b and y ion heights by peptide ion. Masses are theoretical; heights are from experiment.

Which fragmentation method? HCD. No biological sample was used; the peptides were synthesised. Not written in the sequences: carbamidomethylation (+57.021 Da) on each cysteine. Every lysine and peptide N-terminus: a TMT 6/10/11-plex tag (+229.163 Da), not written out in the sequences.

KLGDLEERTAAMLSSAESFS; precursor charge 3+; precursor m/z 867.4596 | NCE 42
mz:106.050 int:4 [y1]
mz:253.118 int:45 [y2]
mz:436.784 int:91 [b4 2+]
mz:493.326 int:13 [b5 2+]
mz:557.847 int:14 [b6 2+]
mz:587.428 int:45 [b1]
mz:622.369 int:16 [b7 2+]
mz:786.461 int:23 [b10 2+]
mz:821.980 int:57 [b11 2+]
mz:872.561 int:58 [b4]
mz:887.500 int:100 [b12 2+]
mz:944.042 int:39 [b13 2+]
mz:987.558 int:35 [b14 2+]
mz:1031.074 int:44 [b15 2+]
mz:1066.593 int:14 [b16 2+]
mz:1114.687 int:15 [b6]
mz:1131.114 int:20 [b17 2+]

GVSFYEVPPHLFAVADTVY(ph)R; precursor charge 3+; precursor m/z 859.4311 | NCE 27
mz:175.119 int:4 [y1]
mz:618.265 int:8 [y4]
mz:620.361 int:5 [b4]
mz:671.853 int:26 [b10 2+]
mz:686.326 int:6 [y11 2+]
mz:728.395 int:23 [b11 2+]
mz:733.292 int:5 [y5]
mz:734.853 int:3 [y12 2+]
mz:783.379 int:100 [y13 2+]
mz:801.930 int:12 [b12 2+]
mz:804.329 int:11 [y6]
mz:832.913 int:8 [y14 2+]
mz:837.448 int:17 [b13 2+]
mz:886.982 int:7 [b14 2+]
mz:903.397 int:9 [y7]
mz:912.466 int:31 [b6]
mz:922.501 int:4 [b15 2+]
mz:974.434 int:7 [y8]
mz:980.014 int:8 [b16 2+]
mz:1011.535 int:56 [b7]
mz:1121.503 int:15 [y9]
mz:1371.646 int:2 [y11]
mz:1468.698 int:5 [y12]
mz:1565.751 int:4 [y13]

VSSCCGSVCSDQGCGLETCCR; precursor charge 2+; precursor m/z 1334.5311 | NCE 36
mz:329.239 int:53 [b1]
mz:335.150 int:12 [y2]
mz:416.271 int:26 [b2]
mz:495.180 int:11 [y3]
mz:503.303 int:20 [b3]
mz:596.228 int:40 [y4]
mz:663.333 int:23 [b4]
mz:725.271 int:25 [y5]
mz:823.364 int:22 [b5]
mz:880.385 int:16 [b6]
mz:895.376 int:31 [y7]
mz:967.417 int:46 [b7]
mz:1066.486 int:43 [b8]
mz:1112.428 int:32 [y9]
mz:1226.516 int:11 [b9]
mz:1240.487 int:100 [y10]
mz:1313.549 int:15 [b10]
mz:1355.514 int:16 [y11]
mz:1428.576 int:42 [b11]
mz:1442.546 int:18 [y12]
mz:1602.576 int:19 [y13]